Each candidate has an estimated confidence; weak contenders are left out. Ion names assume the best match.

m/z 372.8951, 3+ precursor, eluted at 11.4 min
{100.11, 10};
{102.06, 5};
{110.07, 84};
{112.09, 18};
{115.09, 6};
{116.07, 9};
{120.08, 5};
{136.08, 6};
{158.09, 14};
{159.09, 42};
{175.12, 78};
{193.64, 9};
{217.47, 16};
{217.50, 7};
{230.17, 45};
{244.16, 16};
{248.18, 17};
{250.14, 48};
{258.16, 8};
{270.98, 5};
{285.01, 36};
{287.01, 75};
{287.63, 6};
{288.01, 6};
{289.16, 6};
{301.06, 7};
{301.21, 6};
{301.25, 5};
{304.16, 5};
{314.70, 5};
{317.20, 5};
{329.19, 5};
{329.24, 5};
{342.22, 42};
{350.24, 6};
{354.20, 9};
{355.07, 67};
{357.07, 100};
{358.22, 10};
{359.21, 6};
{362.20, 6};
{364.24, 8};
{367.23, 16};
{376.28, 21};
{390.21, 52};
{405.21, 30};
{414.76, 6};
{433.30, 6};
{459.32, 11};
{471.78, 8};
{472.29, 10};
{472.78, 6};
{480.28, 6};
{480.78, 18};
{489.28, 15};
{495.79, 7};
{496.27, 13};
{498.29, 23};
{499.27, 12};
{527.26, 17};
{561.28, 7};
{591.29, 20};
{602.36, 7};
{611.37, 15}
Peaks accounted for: 175.12 is y1+; 289.16 is y2+; 390.21 is y3+; 489.28 is y4+; 602.36 is y5+; 193.64 is b1++; 258.16 is b2++; 314.70 is b3++; 364.24 is b4++; 414.76 is b5++; 471.78 is b6++; 158.09 is y1-NH3+; 498.29 is b2-NH3+; 611.37 is b3-NH3+; 102.06 is imm. E; 112.09 is imm. R-NH3; 230.17 is tag ion
Proposed peptides: {"[TMT6plex]-RELVTNR": "high"}
Theoretical neutral mass: 1115.6614 Da
Precursor error: +1.9 ppm
Backbone bonds with an ion: 6 of 6
Measured neutral mass: 1115.663 Da

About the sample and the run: Species of origin: Rattus norvegicus. Experimental condition: material: adenohypophysis; multiplexed conditions: negative control and GnRH (gonadorelin) treated. Proteins were digested with trypsin. Fragmentation: HCD; instrument: Q Exactive HF.